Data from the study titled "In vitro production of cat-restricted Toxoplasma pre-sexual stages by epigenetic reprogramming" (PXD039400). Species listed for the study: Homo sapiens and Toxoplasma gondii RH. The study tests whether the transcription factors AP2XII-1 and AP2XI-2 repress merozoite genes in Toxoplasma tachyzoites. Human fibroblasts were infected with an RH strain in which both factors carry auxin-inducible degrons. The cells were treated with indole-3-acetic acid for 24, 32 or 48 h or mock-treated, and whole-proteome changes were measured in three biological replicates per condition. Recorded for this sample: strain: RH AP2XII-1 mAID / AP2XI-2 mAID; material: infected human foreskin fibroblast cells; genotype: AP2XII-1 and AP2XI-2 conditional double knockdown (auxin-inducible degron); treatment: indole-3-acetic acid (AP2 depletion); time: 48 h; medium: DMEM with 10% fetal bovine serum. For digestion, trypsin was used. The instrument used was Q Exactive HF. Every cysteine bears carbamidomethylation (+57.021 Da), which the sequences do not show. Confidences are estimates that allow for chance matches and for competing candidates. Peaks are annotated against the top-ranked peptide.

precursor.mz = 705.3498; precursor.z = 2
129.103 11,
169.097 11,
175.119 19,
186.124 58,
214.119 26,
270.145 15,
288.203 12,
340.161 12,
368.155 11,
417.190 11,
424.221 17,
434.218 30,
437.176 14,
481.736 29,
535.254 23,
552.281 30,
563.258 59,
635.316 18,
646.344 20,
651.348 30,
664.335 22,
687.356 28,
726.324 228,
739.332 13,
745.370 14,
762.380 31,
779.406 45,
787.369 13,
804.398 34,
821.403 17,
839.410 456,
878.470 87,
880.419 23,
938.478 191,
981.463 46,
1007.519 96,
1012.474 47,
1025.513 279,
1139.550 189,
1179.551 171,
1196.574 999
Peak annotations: 1196.574 y10 | 839.410 y6 | 1025.513 y8 | 726.324 y5 | 938.478 y7 | 1139.550 y9 | 1179.551 y10-NH3 | 563.258 y4 | 186.124 a2 | 434.218 y3 | 214.119 b2 | 175.119 y1 | 821.403 y6-H2O | 417.190 y3-NH3 | 368.155 b4-NH3
Putative peptide: NVGNSVLYECVR [0.99]
Modified residues: only the fixed ones | Formula: C59H96N18O20S | From protein: AP-1 complex subunit gamma (BN1205_098730, B6K954) | Location: 283-294 | Taxon: Toxoplasma gondii | Neutral mass: 1408.685 Da | Order not shown by the fragments: N1-V2, C10-V11